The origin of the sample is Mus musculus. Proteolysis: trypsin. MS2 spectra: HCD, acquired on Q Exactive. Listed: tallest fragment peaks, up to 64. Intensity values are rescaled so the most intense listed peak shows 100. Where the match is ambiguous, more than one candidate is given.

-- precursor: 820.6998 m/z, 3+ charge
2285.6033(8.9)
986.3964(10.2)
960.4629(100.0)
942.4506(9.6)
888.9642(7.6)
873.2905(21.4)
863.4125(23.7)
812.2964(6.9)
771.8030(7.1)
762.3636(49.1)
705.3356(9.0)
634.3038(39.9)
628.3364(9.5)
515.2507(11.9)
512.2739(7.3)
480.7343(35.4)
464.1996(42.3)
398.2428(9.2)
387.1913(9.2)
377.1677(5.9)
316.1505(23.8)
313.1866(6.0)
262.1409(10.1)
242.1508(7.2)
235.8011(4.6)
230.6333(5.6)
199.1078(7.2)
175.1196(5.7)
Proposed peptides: {"SDLAQLGGGGGGGDDNEPTGAGISDDK": "90%"}
PTMs: none; Formula: C97H154N30O45; Calculated monoisotopic mass: 2459.0684 Da; Error: +3.7 ppm; Matched intensity: 81%; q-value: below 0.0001; Species: Mus musculus; Measured neutral mass: 2459.078 Da; Order not shown by the fragments: S1-L3, G7-E17, G22-I23, D26-K27
Marked peaks:
2285.6033(8.9) = n/a
986.3964(10.2) = n/a
960.4629(100.0) = y10
942.4506(9.6) = y10-H2O
888.9642(7.6) = n/a
873.2905(21.4) = n/a
863.4125(23.7) = y9
812.2964(6.9) = n/a
771.8030(7.1) = n/a
762.3636(49.1) = y8
705.3356(9.0) = y7
634.3038(39.9) = y6
628.3364(9.5) = b6
515.2507(11.9) = b5
512.2739(7.3) = n/a
480.7343(35.4) = y10²⁺
464.1996(42.3) = y4
398.2428(9.2) = n/a
387.1913(9.2) = b4
377.1677(5.9) = y3
316.1505(23.8) = b3
313.1866(6.0) = int LAQ
262.1409(10.1) = y2
242.1508(7.2) = int QL
235.8011(4.6) = n/a
230.6333(5.6) = n/a
199.1078(7.2) = int PT
175.1196(5.7) = n/a